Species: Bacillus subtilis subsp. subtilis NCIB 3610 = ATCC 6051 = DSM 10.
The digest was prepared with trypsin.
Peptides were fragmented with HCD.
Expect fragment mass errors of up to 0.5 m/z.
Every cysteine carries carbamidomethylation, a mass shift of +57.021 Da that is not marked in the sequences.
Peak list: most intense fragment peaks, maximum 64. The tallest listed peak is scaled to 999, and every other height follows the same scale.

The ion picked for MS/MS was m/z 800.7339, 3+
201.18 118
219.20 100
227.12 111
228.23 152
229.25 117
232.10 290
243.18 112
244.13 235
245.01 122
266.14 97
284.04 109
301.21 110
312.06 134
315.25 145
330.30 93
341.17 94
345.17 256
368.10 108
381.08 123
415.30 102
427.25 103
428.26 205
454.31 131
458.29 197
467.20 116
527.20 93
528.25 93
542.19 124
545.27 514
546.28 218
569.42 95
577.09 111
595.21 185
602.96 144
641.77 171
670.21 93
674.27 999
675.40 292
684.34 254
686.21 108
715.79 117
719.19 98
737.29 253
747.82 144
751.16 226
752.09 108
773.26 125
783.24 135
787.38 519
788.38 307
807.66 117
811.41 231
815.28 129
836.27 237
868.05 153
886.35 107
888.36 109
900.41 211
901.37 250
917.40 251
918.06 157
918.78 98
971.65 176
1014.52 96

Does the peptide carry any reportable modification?
Yes. Present: oxidation on M5.

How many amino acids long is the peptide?
A total of 21 residues.

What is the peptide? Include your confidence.
LYQQM[+15.9949]GVSDDEFALIESILGR
P(correct): 99%

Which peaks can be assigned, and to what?
232.10 (y2), 345.17 (y3), 458.29 (y4), 528.25 (y5-NH3), 545.27 (y5), 546.28 (y5 isotope), 577.09 (b10++), 641.77 (b11++), 674.27 (y6), 675.40 (y6 isotope), 737.29 (b6), 787.38 (y7), 788.38 (y7 isotope), 836.27 (b7), 900.41 (y8)

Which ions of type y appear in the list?
y2, y3, y4, y5, y6, y7 and y8.

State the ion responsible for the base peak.
The ion observed at m/z 674.27 is y6. It represents the last 6 residues (ESILGR), charge 1+.